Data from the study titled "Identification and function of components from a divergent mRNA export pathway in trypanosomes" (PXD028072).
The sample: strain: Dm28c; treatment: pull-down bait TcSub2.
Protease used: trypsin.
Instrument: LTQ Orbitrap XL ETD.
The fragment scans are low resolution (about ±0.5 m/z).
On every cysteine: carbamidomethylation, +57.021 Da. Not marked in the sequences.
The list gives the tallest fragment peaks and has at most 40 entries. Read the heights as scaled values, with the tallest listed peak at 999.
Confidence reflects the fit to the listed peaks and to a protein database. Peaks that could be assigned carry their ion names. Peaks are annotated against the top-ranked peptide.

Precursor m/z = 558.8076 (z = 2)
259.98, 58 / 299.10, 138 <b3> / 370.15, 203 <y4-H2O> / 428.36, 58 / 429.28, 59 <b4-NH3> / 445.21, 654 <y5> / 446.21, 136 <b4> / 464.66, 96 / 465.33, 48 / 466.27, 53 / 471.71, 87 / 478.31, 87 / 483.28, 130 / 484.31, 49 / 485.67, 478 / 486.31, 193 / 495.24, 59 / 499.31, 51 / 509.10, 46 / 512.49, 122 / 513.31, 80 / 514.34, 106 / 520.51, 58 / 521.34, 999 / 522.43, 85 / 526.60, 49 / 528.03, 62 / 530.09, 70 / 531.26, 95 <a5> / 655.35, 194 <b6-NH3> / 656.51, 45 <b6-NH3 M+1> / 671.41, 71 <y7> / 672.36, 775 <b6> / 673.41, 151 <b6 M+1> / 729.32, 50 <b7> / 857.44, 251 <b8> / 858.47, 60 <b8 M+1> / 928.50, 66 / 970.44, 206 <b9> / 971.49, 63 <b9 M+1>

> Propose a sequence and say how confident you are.
ALNM(ox)LLGQLAG [very high, 99%]

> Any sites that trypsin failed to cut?
None were missed.

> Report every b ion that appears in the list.
b3, b4, b6, b7, b8 and b9.

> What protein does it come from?
40S ribosomal protein S12 (C3747_91g400c, A0A2V2WJM0), residues 132 to 142; number of other genes with the same peptide: 1.